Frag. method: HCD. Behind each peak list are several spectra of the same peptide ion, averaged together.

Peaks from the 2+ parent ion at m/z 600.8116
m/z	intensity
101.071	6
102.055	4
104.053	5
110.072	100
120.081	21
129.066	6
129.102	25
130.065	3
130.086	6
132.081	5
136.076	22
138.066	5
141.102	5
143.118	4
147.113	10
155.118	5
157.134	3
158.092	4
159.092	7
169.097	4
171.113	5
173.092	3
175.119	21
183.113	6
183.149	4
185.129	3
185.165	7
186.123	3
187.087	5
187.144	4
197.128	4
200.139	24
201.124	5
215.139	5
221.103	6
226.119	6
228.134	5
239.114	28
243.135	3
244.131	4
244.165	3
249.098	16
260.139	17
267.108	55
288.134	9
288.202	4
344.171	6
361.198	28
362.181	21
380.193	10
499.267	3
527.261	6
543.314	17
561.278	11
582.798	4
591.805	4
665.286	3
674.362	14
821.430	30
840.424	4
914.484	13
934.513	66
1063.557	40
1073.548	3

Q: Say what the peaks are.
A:
175.119: y1
361.198: y2
561.278: y4
674.362: y5
821.430: y6
934.513: y7
1063.557: y8
267.108: b2
380.193: b3
527.261: b4
840.424: b7
158.092: y1-17
344.171: y2-17
249.098: b2-18
362.181: b3-18
239.114: a2
499.267: a4
591.805: precursor-18(2+)
157.134: int IA-28
185.129: int IA
215.139: int EL-28
243.135: int EL
102.055: immonium E
110.072: immonium H
120.081: immonium F
159.092: immonium W

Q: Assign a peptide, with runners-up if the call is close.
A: HELFIAEWR
Match confidence: 99%